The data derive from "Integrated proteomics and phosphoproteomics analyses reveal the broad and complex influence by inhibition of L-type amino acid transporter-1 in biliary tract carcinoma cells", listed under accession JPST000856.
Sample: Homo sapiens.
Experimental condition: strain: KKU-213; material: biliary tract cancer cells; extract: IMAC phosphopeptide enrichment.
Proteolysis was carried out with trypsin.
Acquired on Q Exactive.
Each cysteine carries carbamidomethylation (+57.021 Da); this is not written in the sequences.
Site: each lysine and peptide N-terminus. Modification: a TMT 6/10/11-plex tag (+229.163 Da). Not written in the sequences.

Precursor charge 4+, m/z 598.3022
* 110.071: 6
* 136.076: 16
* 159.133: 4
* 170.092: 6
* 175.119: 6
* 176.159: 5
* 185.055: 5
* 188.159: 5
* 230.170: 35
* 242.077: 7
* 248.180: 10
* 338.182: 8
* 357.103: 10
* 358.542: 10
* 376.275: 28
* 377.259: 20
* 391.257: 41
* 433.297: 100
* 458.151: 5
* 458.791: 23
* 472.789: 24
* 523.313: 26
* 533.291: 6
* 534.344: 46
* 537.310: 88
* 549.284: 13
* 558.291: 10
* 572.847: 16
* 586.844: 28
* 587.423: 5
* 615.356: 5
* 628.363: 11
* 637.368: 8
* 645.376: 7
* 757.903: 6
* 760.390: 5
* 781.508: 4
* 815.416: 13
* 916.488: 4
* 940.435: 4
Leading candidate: KGHYEVTGS[+79.9663]DDETGK (65%); KGHYEVT[+79.9663]GSDDETGK (35%)
The doubt is over which residue is modified.
What each peak is for the leading candidate:
* 110.071: 6 "imm(H)"
* 136.076: 16 "imm(Y)"
* 159.133: 4 "?"
* 170.092: 6 "?"
* 175.119: 6 "?"
* 176.159: 5 "?"
* 185.055: 5 "?"
* 188.159: 5 "?"
* 230.170: 35 "tag ion"
* 242.077: 7 "?"
* 248.180: 10 "?"
* 338.182: 8 "?"
* 357.103: 10 "?"
* 358.542: 10 "b5^3"
* 376.275: 28 "y1"
* 377.259: 20 "?"
* 391.257: 41 "b3^2"
* 433.297: 100 "y2"
* 458.151: 5 "?"
* 458.791: 23 "?"
* 472.789: 24 "b4^2"
* 523.313: 26 "?"
* 533.291: 6 "?"
* 534.344: 46 "y3"
* 537.310: 88 "b5^2"
* 549.284: 13 "?"
* 558.291: 10 "?"
* 572.847: 16 "?"
* 586.844: 28 "b6^2"
* 587.423: 5 "b1"
* 615.356: 5 "?"
* 628.363: 11 "b7-18^2"
* 637.368: 8 "b7^2"
* 645.376: 7 "y4-18"
* 757.903: 6 "b10-98^2"
* 760.390: 5 "?"
* 781.508: 4 "b3"
* 815.416: 13 "b11-98^2"
* 916.488: 4 "?"
* 940.435: 4 "?"